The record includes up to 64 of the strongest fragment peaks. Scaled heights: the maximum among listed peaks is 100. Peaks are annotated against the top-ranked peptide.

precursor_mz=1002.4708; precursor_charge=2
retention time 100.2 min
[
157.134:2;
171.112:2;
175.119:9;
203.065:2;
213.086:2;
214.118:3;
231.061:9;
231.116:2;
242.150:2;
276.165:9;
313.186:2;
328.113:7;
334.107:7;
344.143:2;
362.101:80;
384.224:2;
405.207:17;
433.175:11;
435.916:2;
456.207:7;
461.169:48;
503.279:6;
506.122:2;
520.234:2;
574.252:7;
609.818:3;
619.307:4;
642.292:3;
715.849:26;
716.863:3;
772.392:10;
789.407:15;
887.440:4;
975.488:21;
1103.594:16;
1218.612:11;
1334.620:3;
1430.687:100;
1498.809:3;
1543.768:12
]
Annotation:
175.12: y1 +R
276.17: y2 +T
405.21: y3 +E
520.23: y4 +D
619.31: y5 +V
789.41: y7 +GI
975.49: y8 +W
1103.59: y9 +K
1218.61: y10 +D
609.82: y10++
1430.69: y12 +PD
715.85: y12++
1543.77: y13 +I
772.39: y13++
887.44: y15++ +MV
231.06: b2 +DD
362.10: b3 +M
461.17: b4 +V
574.25: b5 +I
203.07: a2
334.11: a3
433.18: a4
171.11: int(GI)
213.09: int(PD)
231.12: int(MV)
328.11: int(PDD)
344.14: int(VDE)
456.21: int(PDDK)
642.29: int(PDDKW)
Candidate sequences:
1. DDMVIPDDKWGIVDETR (secure)
Modifications: none | Elemental formula: C86H134N22O31S | Calculated mass: 2002.9306 Da | Mass error: -1.8 ppm | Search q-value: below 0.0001 | From protein: DNA-directed RNA polymerase subunit beta' (rpoC, Q5LMQ6) | Location: 643-659 | Taxon: Ruegeria pomeroyi | Measured neutral mass: 2002.927 Da

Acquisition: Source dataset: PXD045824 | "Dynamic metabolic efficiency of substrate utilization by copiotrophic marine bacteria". The study covers Alteromonas macleodii and Ruegeria pomeroyi DSS-3. Recorded for this sample: strain: DSS-3; material: cells; medium: acetate. The proteins had been digested by trypsin. Spectrometer: Orbitrap Fusion.